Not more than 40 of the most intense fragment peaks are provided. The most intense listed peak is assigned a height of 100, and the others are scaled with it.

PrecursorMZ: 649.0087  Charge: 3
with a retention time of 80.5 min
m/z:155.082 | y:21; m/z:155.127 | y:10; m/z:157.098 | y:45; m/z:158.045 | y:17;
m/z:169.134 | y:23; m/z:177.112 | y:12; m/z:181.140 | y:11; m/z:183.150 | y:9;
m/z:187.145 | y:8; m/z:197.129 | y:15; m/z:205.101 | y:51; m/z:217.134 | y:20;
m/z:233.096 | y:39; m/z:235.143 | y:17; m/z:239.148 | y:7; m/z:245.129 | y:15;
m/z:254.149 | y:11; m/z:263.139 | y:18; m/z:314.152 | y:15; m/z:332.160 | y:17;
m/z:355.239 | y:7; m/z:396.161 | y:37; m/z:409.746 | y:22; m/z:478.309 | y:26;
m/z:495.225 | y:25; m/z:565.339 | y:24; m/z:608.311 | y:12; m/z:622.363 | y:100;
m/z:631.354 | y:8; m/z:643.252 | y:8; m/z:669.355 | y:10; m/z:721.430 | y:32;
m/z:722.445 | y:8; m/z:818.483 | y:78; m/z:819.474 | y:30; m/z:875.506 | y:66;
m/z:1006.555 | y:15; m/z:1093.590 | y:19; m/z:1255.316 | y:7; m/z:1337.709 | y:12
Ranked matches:
1) TMYVLPFSMGPVGSPLSR[Label:13C(6)], probability 99%
Formula: C82[13C]6H139N21O24S2; Explained intensity: 86%; Bonds covered: 13 of 17; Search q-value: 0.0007; Protein: Phosphoenolpyruvate carboxykinase [GTP], mitochondrial (PCK2, Q16822); Position in protein: 156-173; Organism: Homo sapiens; Measured neutral mass: 1944.004 Da; Order not fixed by the main ion series: T1-M2, P6-F7, P15-S17
Fragment matches:
622.363 → y6
818.483 → y8
875.506 → y9
205.101 → a2
157.098 → int. VG
233.096 → b2
396.161 → b3
721.430 → y7
478.309 → y4
495.225 → b4
565.339 → y5
169.134 → int. PV-CO
409.746 → y8++
155.082 → int. GP
217.134 → int. PF-CO
1093.590 → y11
263.139 → int. YV
235.143 → int. YV-CO
332.160 → int. PFS
245.129 → int. PF
314.152 → int. PFS-H2O
197.129 → int. PV
1006.555 → y10
1337.709 → y13
608.311 → b5
181.140 → y1
254.149 → int. GPV
669.355 → y13++

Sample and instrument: Derived from Homo sapiens. Experimental condition: strain: HAP1; material: cells; dose: 5 µM; time: 4 hours; extract: diGly (ubiquitin remnant) peptide enrichment. Digest: trypsin. MS instrument: Q Exactive Plus | fragmentation: HCD.